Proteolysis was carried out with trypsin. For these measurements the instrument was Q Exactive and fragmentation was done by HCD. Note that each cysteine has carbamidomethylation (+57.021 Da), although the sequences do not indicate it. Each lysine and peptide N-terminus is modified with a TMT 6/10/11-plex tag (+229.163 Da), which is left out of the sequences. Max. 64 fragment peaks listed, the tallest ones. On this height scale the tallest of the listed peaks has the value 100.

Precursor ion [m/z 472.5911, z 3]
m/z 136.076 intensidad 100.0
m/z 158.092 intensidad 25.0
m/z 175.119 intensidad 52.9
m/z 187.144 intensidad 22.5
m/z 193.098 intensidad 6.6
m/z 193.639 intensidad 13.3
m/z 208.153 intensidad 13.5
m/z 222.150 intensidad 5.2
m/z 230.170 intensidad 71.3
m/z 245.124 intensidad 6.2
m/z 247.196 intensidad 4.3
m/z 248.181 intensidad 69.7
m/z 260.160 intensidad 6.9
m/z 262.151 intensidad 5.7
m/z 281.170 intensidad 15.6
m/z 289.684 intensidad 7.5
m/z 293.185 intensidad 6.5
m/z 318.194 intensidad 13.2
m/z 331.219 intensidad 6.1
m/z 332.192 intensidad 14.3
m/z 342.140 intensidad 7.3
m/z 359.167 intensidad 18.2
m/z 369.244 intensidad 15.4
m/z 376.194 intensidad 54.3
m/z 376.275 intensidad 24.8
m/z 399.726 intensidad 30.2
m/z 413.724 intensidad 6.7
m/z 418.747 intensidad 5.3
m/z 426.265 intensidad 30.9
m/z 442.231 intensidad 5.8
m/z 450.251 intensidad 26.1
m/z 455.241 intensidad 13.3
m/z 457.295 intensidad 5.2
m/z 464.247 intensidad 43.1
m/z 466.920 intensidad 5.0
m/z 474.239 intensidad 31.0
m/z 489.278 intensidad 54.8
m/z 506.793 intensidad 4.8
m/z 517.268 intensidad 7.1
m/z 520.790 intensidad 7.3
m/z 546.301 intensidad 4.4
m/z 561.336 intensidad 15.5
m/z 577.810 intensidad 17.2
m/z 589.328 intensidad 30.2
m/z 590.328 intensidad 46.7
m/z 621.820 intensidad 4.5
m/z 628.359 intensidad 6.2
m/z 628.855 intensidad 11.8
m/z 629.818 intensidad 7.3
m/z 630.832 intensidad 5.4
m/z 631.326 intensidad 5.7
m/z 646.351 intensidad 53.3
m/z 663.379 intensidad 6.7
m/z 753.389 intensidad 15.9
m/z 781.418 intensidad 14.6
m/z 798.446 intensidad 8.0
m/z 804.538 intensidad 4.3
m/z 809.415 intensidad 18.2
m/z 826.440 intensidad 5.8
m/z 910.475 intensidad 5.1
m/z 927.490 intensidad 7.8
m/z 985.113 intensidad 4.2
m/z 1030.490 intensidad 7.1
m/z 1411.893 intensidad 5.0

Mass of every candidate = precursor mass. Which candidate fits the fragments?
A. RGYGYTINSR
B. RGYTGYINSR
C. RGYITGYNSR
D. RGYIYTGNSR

A, namely RGYGYTINSR. b and y ions that find a matching peak: 17 for A, 11 for B, 8 for C and 8 for D.

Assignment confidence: high
Labelled peaks:
- Imm-Y, 136.076
- cleaved tag, 230.170
- y(4), 489.278
- y(3), 376.194
- b(4)-NH3, 646.351
- y(1), 175.119
- y(5), 590.328
- b(6)^2, 464.247
- b(2)-NH3, 426.265
- b(3)-NH3, 589.328
- y(1)-NH3, 158.092
- b(5)-NH3, 809.415
- y(3)-NH3, 359.167
- b(8)^2, 577.810
- y(6), 753.389
- b(4)^2, 332.192
- b(1)^2, 193.639
- b(6)-H2O^2, 455.241
- a(5), 798.446
- b(6), 927.490
- b(7)^2, 520.790
- y(9), 1030.490
- b(5)^2, 413.724
- b(4), 663.379
- y(2)-NH3, 245.124
- b(5), 826.440
- y(2), 262.151
- b(2)^2, 222.150
- precursor-NH3^3, 466.920